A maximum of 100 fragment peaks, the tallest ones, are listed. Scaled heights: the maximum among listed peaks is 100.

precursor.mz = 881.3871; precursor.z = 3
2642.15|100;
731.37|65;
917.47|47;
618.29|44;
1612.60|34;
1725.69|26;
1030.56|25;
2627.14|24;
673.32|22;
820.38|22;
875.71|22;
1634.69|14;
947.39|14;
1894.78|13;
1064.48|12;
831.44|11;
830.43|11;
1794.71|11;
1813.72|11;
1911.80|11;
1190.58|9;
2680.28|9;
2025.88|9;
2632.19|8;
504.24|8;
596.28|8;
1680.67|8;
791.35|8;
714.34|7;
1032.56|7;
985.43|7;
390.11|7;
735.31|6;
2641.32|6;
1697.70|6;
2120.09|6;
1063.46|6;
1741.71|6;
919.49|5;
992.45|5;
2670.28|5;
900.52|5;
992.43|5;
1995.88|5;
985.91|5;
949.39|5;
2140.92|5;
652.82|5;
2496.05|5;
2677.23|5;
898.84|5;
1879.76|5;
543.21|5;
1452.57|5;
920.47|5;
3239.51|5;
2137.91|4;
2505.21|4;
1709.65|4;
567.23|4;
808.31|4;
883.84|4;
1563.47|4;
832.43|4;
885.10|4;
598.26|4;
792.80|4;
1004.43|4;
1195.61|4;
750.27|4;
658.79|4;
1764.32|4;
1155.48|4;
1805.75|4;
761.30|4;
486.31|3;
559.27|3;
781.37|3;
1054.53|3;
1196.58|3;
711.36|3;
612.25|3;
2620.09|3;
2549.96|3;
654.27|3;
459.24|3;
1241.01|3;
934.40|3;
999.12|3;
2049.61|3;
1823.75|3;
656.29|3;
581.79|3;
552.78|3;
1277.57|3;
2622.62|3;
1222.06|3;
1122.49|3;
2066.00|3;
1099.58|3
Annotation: internal C(cam)DN = 390.11, y8 2+ = 459.24, y4 = 504.24, b5-NH3 = 543.21, b11 2+ = 612.25, y5 = 618.29, y11 2+ = 652.82, b6-NH3 = 656.29, b6 = 673.32, y6-NH3 = 714.34, y6 = 731.37, b7 = 820.38, y7 = 830.43, y7 iso1 = 831.44, prec-NH3 3+ = 875.71, y8 = 917.47, b17-H2O 2+ = 947.39, y17 2+ = 985.43, b9 = 992.43, b18-NH3 2+ = 1004.43, y9 = 1030.56, b10 = 1063.46, y10 = 1190.58, b13 = 1452.57, b14 = 1612.60, a15 = 1697.70, b15 = 1725.69, b16-H2O = 1794.71, y16-NH3 = 1805.75, b17-NH3 = 1894.78, b17 = 1911.80, b22 = 2496.05, prec = 2642.15
Proposed sequence: NSDKDIFGDAC(cam)DNC(cam)LSVLNNDQK - 0.99
Formula: C106H168N32O43S2
Theoretical neutral mass: 2641.1384 Da
Precursor error: +0.4 ppm
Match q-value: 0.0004
Protein match: Thrombospondin-4 (THBS4, P35443)
Location: 533-555
Taxon: Homo sapiens

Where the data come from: Source organism: Homo sapiens. Proteins were subjected to digestion with trypsin. Measurements were performed with timsTOF Pro as the instrument. Where isotope peaks gave a fragment's charge, it was converted to its singly charged m/z.